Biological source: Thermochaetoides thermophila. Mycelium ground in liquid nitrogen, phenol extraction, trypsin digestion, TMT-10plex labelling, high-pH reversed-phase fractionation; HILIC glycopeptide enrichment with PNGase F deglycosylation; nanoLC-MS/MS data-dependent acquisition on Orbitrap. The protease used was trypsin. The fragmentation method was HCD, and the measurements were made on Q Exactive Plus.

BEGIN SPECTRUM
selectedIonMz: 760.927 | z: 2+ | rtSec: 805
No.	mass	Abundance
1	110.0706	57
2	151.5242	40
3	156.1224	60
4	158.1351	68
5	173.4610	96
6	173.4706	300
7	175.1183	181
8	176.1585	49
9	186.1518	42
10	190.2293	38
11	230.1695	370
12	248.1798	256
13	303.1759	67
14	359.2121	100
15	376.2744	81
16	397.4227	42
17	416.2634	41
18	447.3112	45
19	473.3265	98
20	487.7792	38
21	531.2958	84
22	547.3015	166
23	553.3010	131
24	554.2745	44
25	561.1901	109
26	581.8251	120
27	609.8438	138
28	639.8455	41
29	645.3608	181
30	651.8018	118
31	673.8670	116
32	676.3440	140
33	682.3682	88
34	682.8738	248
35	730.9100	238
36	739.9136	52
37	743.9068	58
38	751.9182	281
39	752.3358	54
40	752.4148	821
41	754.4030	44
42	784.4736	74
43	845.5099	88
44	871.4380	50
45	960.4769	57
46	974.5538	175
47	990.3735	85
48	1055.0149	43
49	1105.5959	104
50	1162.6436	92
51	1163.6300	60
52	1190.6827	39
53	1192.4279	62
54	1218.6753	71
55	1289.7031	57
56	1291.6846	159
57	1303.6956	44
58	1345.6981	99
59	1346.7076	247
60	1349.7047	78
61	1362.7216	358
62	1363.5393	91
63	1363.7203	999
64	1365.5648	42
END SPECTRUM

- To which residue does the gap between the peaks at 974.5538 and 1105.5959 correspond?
  The spacing of 131.0421 matches methionine (M), whose residue mass is 131.0405.

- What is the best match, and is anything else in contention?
  [+229.1629]-EK[+229.1629]EEMLAGR (high, 99%)

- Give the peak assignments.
  parent-17(2+) (752.4148), whole tag (230.1695), parent-18(2+) (751.9182), b7(2+) (645.3608), y1 (175.1183), b4 (974.5538), y5 (547.3015), y6 (676.3440), b6(2+) (609.8438), b5(2+) (553.3010), y8(2+) (581.8251), b8(2+) (673.8670), b5 (1105.5959), b1 (359.2121), y8 (1162.6436), b3 (845.5099), b6 (1218.6753), y3 (303.1759), b7 (1289.7031), y4 (416.2634), a6 (1190.6827), b4(2+) (487.7792)